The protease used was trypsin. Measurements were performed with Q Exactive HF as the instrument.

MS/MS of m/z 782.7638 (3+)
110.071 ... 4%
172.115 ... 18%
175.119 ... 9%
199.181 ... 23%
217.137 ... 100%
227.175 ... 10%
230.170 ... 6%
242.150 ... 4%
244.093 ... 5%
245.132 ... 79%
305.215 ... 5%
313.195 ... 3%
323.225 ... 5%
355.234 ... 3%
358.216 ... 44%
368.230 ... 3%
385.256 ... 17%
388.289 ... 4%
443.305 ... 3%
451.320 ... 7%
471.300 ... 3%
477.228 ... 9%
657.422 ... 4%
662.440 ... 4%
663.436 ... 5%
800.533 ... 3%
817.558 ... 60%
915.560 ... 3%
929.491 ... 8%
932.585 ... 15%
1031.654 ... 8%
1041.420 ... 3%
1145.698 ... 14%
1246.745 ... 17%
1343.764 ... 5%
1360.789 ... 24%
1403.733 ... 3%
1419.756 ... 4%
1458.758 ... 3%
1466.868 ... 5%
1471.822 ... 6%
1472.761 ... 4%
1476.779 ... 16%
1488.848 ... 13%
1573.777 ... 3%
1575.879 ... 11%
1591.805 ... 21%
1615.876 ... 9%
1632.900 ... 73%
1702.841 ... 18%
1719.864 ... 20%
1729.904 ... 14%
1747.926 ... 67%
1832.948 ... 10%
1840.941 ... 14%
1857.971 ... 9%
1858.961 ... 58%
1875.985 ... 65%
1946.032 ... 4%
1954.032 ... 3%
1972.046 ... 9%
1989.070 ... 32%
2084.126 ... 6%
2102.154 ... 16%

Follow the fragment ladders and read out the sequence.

A precursor at m/z 782.7638 with charge 3+ means a neutral mass of 2345.270 Da.

For the y series, read from the C-terminus and start from water plus a proton (19.018):
y1 175.119: +156.101 = R
y3 385.256: +210.137 = maybe L/I + P; order not shown
y4 817.558: +432.302 = K(+304.21)
y5 932.585: +115.027 = D
y6 1031.654: +99.069 = V
y7 1145.698: +114.044 = N
y8 1246.745: +101.047 = T
y9 1360.789: +114.044 = N
y10 1488.848: +128.059 = Q
y11 1575.879: +87.031 = S
y12 1632.900: +57.021 = G
y13 1747.926: +115.026 = D
y14 1875.985: +128.059 = Q
y15 1989.070: +113.085 = L/I
y16 2102.154: +113.084 = L/I
From the final y ion to the whole peptide (MH+): 244.12 = maybe F + P, or L/I + M; order not shown

b ladder as read from the N-terminus, with a proton (1.007) as the base:
b2 245.132: +244.125 = maybe F + P, or L/I + M; order not shown
b3 358.216: +113.084 = L/I
b4 471.300: +113.084 = L/I

Putting the steps together: {244.125}LLQDGSQNTNVDK(tmtpro){210.137}R. This is not a full sequence. L stands for leucine or isoleucine, which have the same mass.

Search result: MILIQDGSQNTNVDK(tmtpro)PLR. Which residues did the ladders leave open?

MI accounts for the 244.125 gap (calc. 244.125).
PL accounts for the 210.137 gap (calc. 210.137).
Calculated mass 2345.270 Da; observed 2345.270 Da.

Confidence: firm, 99%
Fragment matches: 175.119 [y1], 199.181 [int. IL-CO], 217.137 [a2], 227.175 [int. IL], 242.150 [int. IQ], 244.093 [int. QD], 245.132 [b2], 305.215 [tag ion], 355.234 [int. LIQ], 358.216 [b3], 368.230 [y3-NH3], 385.256 [y3], 443.305 [a4], 471.300 [b4], 800.533 [y4-NH3], 817.558 [y4], 915.560 [y5-NH3], 929.491 [y14-H2O²⁺], 932.585 [y5], 1031.654 [y6], 1145.698 [y7], 1246.745 [y8], 1343.764 [y9-NH3], 1360.789 [y9], 1471.822 [y10-NH3], 1488.848 [y10], 1575.879 [y11], 1615.876 [y12-NH3], 1632.900 [y12], 1729.904 [y13-H2O], 1747.926 [y13], 1857.971 [y14-H2O], 1858.961 [y14-NH3], 1875.985 [y14], 1972.046 [y15-NH3], 1989.070 [y15], 2084.126 [y16-H2O], 2102.154 [y16]